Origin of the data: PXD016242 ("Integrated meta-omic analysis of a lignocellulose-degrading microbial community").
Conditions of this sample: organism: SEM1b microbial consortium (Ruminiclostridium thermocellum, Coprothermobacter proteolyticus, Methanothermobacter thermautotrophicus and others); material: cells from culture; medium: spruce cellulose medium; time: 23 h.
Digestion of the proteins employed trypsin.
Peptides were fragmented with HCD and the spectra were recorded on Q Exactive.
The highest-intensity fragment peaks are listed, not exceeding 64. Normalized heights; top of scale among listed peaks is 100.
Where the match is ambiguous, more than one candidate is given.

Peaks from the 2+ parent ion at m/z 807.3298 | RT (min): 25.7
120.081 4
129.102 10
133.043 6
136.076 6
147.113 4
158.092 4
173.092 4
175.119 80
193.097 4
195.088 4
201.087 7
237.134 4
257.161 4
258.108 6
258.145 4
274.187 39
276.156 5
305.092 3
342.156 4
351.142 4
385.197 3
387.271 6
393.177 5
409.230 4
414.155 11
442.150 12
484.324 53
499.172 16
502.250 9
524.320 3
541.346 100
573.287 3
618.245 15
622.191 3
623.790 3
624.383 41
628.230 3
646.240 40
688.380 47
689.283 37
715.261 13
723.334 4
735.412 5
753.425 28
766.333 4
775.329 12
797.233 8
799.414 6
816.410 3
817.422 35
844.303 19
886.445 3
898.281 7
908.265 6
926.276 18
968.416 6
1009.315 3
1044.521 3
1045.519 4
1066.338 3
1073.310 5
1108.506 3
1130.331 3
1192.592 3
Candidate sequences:
* SGC(+57.02)HGFC(+47.98)EM(+15.99)GPLVR (high)
Mods: carbamidomethylation on C3, trioxidation on C7 and oxidation on M9 | Explained intensity: 77% | Backbone bonds with an ion: 11 of 13 | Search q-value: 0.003 | Precursor neutral mass: 1612.645 Da | Residues whose order the peaks leave open: S1-C3
Peaks accounted for: 120.081: imm. F | 133.043: imm. C(cam) | 158.092: y1-NH3+ | 175.119: y1+ | 195.088: int. HG | 257.161: y2-NH3+ | 274.187: y2+ | 305.092: b3+ | 342.156: int. HGF | 387.271: y3+ | 414.155: a4+ | 442.150: b4+ | 484.324: y4+ | 499.172: b5+ | 524.320: y5-NH3+ | 541.346: y5+ | 618.245: a6+ | 624.383: y6-CH4SO+ | 628.230: b6-H2O+ | 646.240: b6+ | 688.380: y6+ | 753.425: y7-CH4SO+ | 775.329: parent-CH4SO++ | 797.233: b7+ | 799.414: y7-H2O+ | 817.422: y7+ | 898.281: a8+ | 908.265: b8-H2O+ | 926.276: b8+ | 968.416: y8+ | 1009.315: b9-CH4SO+ | 1066.338: b10-CH4SO+ | 1073.310: b9+ | 1108.506: y10-CH4SO+ | 1130.331: b10+